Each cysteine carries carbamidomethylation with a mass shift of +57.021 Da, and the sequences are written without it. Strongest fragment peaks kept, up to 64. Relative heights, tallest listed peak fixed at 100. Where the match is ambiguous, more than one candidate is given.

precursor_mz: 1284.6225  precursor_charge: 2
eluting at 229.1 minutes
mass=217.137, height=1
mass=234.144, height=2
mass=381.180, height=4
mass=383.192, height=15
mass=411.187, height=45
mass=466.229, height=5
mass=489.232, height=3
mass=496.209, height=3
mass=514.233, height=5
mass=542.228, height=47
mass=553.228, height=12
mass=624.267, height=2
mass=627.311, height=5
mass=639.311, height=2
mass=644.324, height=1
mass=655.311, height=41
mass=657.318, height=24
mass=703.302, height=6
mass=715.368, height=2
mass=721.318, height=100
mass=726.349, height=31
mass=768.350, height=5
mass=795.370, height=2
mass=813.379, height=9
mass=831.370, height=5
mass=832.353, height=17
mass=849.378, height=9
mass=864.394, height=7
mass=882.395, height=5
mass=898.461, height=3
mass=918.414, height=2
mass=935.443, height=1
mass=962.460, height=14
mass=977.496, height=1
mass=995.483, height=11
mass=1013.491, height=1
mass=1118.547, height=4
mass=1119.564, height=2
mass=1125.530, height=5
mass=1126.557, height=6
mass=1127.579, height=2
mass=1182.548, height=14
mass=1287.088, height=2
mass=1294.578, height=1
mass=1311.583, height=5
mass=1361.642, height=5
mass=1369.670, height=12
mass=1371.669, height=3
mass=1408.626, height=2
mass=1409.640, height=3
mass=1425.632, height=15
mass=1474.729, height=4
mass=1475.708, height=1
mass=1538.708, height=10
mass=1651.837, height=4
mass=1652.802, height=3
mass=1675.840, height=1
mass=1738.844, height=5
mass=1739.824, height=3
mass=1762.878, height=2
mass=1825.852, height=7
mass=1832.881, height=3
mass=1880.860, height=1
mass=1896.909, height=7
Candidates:
* QEGLMIASSLLNEGYLQPAGDM(+15.99)SK [0.99]
Mods: oxidation on M22; Elemental formula: C109H178N28O39S2; Precursor mass error: +2.2 ppm; Bond coverage: 16 of 23; Taxon: Homo sapiens; Residues whose order the peaks leave open: Q1-I6, S9-L10, S23-K24
Fragment annotation: 234.14 y2 | 381.18 y3 | 411.19 b4-17 | 489.23 y5-64 | 496.21 y4 | 542.23 b5-17 | 553.23 y5 | 624.27 y6 | 655.31 b6-17 | 657.32 y7-64 | 703.30 y7-18 | 721.32 y7 | 726.35 b7-17 | 813.38 b8-17 | 831.37 y8-18 | 832.35 y8-17 | 849.38 y8 | 898.46 y9-64 | 962.46 y9 | 1013.49 b10-17 | 1118.55 y21-18^2 | 1125.53 y10 | 1182.55 y11 | 1294.58 y12-17 | 1311.58 y12 | 1361.64 y13-64 | 1369.67 b13-17 | 1425.63 y13 | 1538.71 y14 | 1738.84 y16 | 1825.85 y17 | 1896.91 y18

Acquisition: The sample is from Homo sapiens. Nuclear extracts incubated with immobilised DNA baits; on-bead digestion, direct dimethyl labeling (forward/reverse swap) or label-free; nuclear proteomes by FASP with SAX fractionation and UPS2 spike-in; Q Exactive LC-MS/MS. Conditions of this sample: material: peripheral blood mononuclear cell nuclear extract; treatment: none (nuclear proteome); extract: nuclear extract, FASP digest; method: label-free, SAX fractionation; fraction: SAX pH 3. The peptides come from proteins digested with trypsin. Method used for fragmentation: HCD.